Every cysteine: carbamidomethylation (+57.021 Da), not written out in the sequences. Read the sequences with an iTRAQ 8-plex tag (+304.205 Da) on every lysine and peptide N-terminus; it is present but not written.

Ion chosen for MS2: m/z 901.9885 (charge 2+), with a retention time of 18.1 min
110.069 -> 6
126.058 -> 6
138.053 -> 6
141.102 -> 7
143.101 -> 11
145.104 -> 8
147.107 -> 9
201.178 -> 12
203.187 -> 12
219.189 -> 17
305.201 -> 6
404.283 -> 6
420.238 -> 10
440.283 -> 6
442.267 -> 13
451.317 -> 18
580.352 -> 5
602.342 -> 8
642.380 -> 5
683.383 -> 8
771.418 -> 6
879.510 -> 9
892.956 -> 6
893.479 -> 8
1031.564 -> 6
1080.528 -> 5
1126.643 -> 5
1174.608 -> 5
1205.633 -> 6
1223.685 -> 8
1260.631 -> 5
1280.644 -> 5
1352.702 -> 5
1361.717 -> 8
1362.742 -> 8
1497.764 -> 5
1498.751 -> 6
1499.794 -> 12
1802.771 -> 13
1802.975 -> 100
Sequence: HTVEFSFAEK (0.98)
PTMs: only the fixed ones; Elemental formula: C69[13C]14H127N19[15N]2O23; Calculated monoisotopic mass: 1801.9824 Da; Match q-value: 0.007; Neutral mass: 1801.962 Da; Order taken from the database: T2-V3, F5-A8
Assignments:
* 451.317 = y(1)
* 580.352 = y(2)
* 1361.717 = y(9)
* 442.267 = b(1)
* 642.380 = b(3)
* 771.418 = b(4)
* 1352.702 = b(9)
* 1205.633 = b(8)-H2O
* 893.479 = prec-NH3 2+
* 1802.975 = prec
* 110.069 = imm H

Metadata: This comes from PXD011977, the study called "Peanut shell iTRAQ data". Taxon: Arachis hypogaea. The sample: run type: fraction series; material: shell; extract: high-pH reversed-phase peptide fraction; itraq channels: mixed treatment conditions. Digestion enzyme: trypsin. Tandem mass spectra were obtained on TripleTOF 5600.